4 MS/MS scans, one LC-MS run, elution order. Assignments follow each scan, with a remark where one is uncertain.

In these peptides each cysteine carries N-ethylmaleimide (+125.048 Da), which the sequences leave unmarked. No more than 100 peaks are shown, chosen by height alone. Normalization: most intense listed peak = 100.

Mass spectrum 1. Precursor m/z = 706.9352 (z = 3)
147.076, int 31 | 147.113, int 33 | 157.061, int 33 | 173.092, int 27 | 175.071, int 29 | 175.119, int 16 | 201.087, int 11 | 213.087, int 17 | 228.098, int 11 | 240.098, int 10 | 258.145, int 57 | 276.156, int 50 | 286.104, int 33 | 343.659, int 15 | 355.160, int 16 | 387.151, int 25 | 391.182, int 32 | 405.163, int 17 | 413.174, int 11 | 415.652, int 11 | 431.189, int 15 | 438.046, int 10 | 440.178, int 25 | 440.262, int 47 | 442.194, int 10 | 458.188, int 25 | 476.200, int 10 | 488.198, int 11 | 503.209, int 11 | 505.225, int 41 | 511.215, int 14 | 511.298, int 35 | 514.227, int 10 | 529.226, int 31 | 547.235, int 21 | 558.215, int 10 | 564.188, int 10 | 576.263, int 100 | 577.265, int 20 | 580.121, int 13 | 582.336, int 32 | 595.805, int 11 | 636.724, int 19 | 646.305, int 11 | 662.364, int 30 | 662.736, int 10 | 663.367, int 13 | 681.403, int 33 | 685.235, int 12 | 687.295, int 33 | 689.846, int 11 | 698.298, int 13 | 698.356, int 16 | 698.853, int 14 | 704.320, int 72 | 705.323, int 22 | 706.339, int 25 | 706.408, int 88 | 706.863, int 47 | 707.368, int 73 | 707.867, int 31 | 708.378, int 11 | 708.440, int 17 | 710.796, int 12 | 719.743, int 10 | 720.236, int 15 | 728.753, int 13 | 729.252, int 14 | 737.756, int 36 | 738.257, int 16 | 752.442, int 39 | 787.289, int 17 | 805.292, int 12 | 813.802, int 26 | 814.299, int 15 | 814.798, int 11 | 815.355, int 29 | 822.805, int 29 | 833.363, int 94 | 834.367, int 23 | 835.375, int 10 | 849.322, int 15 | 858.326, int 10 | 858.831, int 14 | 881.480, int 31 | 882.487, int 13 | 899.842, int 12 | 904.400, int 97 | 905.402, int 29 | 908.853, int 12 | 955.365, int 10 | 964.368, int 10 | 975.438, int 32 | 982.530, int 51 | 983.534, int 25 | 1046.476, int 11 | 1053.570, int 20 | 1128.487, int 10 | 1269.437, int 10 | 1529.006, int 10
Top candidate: no peptide assigned

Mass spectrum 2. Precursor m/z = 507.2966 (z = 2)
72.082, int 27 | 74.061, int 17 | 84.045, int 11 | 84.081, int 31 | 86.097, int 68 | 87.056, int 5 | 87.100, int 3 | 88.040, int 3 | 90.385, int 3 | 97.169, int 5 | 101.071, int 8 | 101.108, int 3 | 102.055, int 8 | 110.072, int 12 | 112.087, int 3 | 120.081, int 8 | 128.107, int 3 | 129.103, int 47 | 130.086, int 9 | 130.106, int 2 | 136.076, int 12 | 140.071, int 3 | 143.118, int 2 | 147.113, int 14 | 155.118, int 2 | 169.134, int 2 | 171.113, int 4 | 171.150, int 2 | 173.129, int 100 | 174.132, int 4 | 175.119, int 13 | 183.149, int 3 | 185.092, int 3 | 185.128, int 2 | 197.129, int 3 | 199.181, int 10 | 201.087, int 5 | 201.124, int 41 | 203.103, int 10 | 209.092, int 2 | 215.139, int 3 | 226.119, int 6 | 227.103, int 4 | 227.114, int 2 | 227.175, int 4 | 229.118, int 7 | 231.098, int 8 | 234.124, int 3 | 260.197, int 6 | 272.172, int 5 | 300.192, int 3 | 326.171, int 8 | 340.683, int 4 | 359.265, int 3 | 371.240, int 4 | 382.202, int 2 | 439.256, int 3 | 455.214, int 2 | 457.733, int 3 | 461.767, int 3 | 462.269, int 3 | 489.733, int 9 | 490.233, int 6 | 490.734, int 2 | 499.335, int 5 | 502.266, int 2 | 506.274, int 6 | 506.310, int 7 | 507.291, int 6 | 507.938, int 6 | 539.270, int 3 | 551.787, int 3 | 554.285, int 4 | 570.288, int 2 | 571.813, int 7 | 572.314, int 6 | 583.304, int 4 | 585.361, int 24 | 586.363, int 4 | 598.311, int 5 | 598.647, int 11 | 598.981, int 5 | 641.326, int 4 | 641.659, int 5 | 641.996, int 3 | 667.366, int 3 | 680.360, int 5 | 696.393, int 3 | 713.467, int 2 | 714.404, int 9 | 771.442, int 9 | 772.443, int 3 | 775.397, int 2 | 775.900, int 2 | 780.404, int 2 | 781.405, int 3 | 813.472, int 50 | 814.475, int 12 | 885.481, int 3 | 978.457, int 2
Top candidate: TVVEPEVIK
Certainty: probable
Fragment annotation: 173.129 (a2+), 86.097 (imm L/I), 813.472 (y7+), 129.103 (y1-H2O+), 201.124 (b2+), 84.081 (imm K-NH3), 72.082 (imm V), 585.361 (y5+), 74.061 (a1+), 147.113 (y1+), 814.475 (y7+ iso1), 84.045 (imm E-H2O), 130.086 (y1-NH3+), 714.404 (y6+), 102.055 (imm E), 326.171 (int VEP), 229.118 (int VE), 260.197 (y2+), 174.132 (a2+ iso1), 586.363 (y5+ iso1), 227.103 (int EP), 439.256 (int PEVI), 696.393 (y6-H2O+), 87.100 (imm L/I iso1), 300.192 (b3+), 359.265 (y3+), 101.108 (imm K), 130.106 (y1-H2O+ iso1), 455.214 (int VEPE), 209.092 (int EP-H2O)

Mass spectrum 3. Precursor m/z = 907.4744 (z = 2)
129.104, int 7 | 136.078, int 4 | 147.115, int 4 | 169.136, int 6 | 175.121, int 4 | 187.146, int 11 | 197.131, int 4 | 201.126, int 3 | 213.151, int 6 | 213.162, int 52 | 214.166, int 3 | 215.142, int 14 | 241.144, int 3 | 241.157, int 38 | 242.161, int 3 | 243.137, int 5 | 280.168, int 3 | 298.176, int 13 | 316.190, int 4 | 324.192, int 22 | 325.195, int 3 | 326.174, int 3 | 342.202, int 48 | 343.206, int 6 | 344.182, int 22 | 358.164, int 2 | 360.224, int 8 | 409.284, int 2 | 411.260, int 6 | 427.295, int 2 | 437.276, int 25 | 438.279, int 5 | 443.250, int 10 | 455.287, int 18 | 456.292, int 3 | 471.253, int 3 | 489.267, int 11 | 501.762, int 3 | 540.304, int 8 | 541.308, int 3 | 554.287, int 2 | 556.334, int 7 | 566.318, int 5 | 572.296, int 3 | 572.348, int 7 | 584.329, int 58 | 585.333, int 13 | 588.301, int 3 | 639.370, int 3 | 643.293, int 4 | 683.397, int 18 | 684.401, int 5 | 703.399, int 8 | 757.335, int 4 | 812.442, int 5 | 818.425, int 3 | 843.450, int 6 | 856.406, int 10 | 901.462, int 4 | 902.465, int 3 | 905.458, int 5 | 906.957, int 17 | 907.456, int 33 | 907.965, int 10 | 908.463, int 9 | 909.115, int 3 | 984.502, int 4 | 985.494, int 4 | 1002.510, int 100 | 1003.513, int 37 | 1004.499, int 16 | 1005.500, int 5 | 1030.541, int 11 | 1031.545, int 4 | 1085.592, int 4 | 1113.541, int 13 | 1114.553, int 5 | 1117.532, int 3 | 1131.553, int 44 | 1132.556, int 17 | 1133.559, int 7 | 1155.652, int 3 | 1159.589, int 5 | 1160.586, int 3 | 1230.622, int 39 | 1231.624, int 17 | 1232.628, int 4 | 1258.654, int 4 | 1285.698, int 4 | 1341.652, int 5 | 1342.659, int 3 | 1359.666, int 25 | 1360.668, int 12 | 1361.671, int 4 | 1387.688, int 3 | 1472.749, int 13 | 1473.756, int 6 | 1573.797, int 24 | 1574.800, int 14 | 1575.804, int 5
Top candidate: none found

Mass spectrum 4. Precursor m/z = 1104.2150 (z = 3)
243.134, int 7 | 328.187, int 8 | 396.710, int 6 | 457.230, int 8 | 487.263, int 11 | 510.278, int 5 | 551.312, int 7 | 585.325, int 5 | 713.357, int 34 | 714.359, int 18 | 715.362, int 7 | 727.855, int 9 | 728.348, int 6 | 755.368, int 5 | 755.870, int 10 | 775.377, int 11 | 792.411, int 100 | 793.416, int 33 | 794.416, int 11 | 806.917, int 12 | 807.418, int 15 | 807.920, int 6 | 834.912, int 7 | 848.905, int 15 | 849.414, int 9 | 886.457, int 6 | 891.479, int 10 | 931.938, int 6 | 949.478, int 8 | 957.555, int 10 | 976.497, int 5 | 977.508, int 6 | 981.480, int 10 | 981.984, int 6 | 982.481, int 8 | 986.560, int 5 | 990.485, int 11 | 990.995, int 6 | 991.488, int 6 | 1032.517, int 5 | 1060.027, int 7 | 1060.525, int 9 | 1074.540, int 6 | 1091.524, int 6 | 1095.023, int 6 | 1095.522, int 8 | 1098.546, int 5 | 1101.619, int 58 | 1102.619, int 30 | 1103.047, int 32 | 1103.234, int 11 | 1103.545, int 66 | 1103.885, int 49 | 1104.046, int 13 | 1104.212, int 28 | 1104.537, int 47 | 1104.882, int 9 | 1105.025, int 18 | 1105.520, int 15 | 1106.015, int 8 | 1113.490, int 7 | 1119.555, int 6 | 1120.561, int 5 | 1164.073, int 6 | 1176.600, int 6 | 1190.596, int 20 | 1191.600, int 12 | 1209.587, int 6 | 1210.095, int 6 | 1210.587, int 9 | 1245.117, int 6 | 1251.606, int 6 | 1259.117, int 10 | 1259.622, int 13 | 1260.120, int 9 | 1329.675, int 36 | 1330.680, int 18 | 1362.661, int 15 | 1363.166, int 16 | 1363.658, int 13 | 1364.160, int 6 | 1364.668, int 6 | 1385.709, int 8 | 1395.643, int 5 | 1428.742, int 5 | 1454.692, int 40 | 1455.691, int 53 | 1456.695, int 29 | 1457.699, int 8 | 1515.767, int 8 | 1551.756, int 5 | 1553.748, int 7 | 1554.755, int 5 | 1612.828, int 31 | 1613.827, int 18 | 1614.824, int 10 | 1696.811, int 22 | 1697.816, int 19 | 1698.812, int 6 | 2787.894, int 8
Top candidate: unidentified

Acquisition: The material is from Drosophila melanogaster. Conditions of this sample: strain: S2R+; material: cells; genotype: control knockdown (lacZ dsRNA). Enzyme: trypsin. Instrument and fragmentation method: Q Exactive Plus, HCD.